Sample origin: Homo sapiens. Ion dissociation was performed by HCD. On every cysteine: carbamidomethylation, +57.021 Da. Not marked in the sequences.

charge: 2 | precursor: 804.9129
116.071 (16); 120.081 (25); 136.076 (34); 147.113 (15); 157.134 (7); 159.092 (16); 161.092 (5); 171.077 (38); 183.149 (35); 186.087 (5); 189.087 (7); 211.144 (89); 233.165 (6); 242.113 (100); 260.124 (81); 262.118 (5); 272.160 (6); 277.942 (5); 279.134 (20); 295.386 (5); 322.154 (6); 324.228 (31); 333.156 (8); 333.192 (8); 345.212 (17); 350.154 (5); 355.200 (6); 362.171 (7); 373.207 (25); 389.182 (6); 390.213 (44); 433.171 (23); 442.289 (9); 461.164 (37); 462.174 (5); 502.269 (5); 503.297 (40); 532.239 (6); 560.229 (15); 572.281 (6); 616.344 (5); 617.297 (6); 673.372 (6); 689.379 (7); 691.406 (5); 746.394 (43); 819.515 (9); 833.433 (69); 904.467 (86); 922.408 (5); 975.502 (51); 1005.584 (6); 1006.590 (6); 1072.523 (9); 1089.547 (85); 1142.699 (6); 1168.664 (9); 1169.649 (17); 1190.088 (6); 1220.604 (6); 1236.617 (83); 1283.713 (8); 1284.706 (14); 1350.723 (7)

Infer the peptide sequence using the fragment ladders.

A precursor at m/z 804.9129 with charge 2+ means a neutral mass of 1607.811 Da.

y series, C-terminal residue first, counted from water plus a proton (19.018):
y1 147.113: +128.095 = K
y2 333.192: +186.079 = W
y3 390.213: +57.021 = G
y4 503.297: +113.084 = L/I
y5 689.379: +186.082 = W
y6 746.394: +57.015 = G
y7 833.433: +87.039 = S
y8 904.467: +71.034 = A
y9 975.502: +71.035 = A
y10 1089.547: +114.045 = N
y11 1236.617: +147.070 = F
What remains between the final y ion and the whole peptide (MH+)? 372.20 = a gap (residues unknown)

b ladder, read from the N-terminal end, beginning with a proton (1.007):
b2 189.087: +188.080 = a gap consistent with G + M, or S + T
b3 260.124: +71.037 = A
b4 373.207: +113.083 = L/I

Together the steps give (188.080 Da)ALFNAASGWLGWK, with each open stretch written as its mass. Leu and Ile weigh the same, so both are written L.

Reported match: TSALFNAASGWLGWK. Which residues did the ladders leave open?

- TS: calculated 188.080, observed 188.080
Peptide mass: 1607.810 Da (calculated).

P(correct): 99%
Assigned peaks: {"y1 +K": 147.113, "y2 +W": 333.192, "y3 +G": 390.213, "y4 +L": 503.297, "y5 +W": 689.379, "y6 +G": 746.394, "y7 +S": 833.433, "y8 +A": 904.467, "y9 +A": 975.502, "y10 +N": 1089.547, "y11 +F": 1236.617, "b2 +TS": 189.087, "b3 +A": 260.124, "b4 +L": 373.207, "y10-NH3": 1072.523, "b2-H2O": 171.077, "b3-H2O": 242.113, "b4-H2O": 355.200, "b5-H2O": 502.269, "b6-NH3": 617.297, "a2": 161.092, "a4": 345.212, "int NA": 186.087, "int FN": 262.118, "int SAL": 272.160, "int FNA": 333.156, "imm(F)": 120.081, "imm(W)": 159.092}